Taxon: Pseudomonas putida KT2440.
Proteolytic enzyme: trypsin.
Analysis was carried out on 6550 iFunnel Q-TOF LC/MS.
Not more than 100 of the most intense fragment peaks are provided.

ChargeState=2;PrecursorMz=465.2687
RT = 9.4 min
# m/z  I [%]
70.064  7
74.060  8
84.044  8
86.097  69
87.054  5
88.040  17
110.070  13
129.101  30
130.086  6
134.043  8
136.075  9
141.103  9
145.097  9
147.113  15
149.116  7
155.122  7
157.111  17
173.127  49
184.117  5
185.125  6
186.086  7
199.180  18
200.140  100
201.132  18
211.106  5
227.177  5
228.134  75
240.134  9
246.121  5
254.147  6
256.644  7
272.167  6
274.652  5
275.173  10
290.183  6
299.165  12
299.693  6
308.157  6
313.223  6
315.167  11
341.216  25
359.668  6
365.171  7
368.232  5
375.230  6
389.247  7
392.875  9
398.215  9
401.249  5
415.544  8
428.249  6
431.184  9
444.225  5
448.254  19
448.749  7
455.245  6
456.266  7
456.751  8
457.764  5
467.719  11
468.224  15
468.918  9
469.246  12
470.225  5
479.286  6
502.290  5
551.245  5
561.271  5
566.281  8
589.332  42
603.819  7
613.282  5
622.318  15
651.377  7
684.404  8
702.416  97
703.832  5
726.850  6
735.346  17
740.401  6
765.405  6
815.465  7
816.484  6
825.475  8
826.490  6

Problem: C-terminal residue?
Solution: K, that is, lysine.

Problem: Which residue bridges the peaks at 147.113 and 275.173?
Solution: The difference is 128.060, which corresponds to glutamine (Q), residue mass 128.059.

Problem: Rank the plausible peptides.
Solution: NLLSNLQK
How sure: 0.99
Alternative assignments: none found

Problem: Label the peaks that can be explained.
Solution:
mz,ion
84.044,Q-NH3 immonium
86.097,L/I immonium
87.054,a_1+
129.101,y_1-H2O+
130.086,y_1-NH3+
147.113,y_1+
199.180,internal-LL-CO
200.140,a_2+
211.106,b_2-NH3+
227.177,internal-LL
228.134,b_2+
275.173,y_2+
313.223,a_3+
315.167,internal-LSN
341.216,b_3+
428.249,b_4+
456.266,precursor-H2O++
502.290,y_4+
589.332,y_5+
684.404,y_6-H2O+
702.416,y_6+

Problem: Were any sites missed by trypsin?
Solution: No site was missed.

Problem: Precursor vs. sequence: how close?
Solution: Computed m/z 465.2744, giving -12.2 ppm error.

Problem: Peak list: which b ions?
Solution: b2, b3 and b4.